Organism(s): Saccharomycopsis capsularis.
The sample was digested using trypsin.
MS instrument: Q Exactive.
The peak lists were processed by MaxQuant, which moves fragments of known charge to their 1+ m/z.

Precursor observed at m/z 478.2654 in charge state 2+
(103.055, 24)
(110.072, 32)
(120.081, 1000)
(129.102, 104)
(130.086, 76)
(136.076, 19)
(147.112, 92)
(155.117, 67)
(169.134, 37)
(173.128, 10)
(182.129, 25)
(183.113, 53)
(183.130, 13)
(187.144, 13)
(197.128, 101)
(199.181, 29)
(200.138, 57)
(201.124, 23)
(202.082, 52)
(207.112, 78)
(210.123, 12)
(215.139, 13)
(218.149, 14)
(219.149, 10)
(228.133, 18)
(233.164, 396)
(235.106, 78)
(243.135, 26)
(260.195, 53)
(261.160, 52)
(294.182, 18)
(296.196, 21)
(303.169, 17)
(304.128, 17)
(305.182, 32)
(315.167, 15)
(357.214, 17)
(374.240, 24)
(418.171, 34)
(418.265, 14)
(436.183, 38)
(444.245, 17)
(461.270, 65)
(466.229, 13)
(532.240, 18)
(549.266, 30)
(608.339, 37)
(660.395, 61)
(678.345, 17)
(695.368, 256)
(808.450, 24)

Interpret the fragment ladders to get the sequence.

The precursor has m/z 478.2654 and charge 2+, which gives a neutral mass of 954.516 Da.

Here is the y series, read from the C-terminus and starting from water plus a proton (19.018):
y1 147.112: +128.094 = K
y2 260.195: +113.083 = L/I
y3 374.240: +114.045 = N
y4 461.270: +87.030 = S
y5 608.339: +147.069 = F
y6 695.368: +87.029 = S
y7 808.450: +113.082 = L/I
Final y -> MH+: 147.07 = F

matched_peptide = FLSFSNLK; calculated_mass = 954.517 Da. Caveat: nothing in these steps tells L from I.

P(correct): 0.99
Interpreted peaks: 120.081 imm F, 233.164 a2, 695.368 y6, 129.102 y1-H2O, 147.112 y1, 235.106 int. SF, 207.112 int. SF-CO, 130.086 y1-NH3, 461.270 y4, 200.138 int. NL-CO, 183.113 int. LS-H2O, 260.195 y2, 261.160 b2, 202.082 int. SN, 436.183 int. SFSN, 608.339 y5, 374.240 y3, 808.450 y7, 201.124 int. LS, 228.133 int. NL, 357.214 y3-NH3, 444.245 y4-NH3, 678.345 y6-NH3, 315.167 int. SNL, 173.128 int. LS-CO